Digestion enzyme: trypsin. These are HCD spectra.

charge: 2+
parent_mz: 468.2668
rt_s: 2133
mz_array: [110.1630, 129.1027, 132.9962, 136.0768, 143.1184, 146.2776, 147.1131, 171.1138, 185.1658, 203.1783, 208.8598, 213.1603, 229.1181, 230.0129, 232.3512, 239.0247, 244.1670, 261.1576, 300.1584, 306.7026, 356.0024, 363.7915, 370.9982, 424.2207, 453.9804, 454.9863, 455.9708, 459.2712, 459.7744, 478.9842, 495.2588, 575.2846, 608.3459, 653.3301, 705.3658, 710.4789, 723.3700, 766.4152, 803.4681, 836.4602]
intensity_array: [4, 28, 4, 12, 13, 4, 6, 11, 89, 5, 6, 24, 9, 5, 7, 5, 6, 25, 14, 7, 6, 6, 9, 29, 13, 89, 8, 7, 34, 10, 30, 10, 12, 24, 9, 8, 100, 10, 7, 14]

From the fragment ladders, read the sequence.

The precursor, m/z 468.2668 with charge state 2+, has neutral mass 934.519 Da.

y series read C-terminus first; origin at water plus a proton (19.018):
y1 147.1131: +128.0953 = K
y2 261.1576: +114.0445 = N
y3 424.2207: +163.0631 = Y
y4 495.2588: +71.0381 = A
y5 608.3459: +113.0871 = L/I
y6 723.3700: +115.0241 = tentatively D
y7 836.4602: +113.0902 = L/I
Between the last y ion and the whole peptide (MH+): 99.07 = V

Putting the steps together: VL<gap 115.0241>LAYNK. This is not a full sequence. L = Leu or Ile.

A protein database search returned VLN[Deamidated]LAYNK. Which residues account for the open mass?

N[Deamidated] accounts for the 115.0241 gap (calc. 115.027).
The whole peptide comes to 934.512 Da, against 934.519 measured.

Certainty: high
What each peak is: 129.1027 [y1-H2O] | 136.0768 [immonium Y] | 147.1131 [y1] | 185.1658 [a2] | 213.1603 [b2] | 229.1181 [int(LN[Deamidated])] | 261.1576 [y2] | 300.1584 [int(N[Deamidated]LA)] | 424.2207 [y3] | 495.2588 [y4] | 608.3459 [y5] | 723.3700 [y6] | 836.4602 [y7]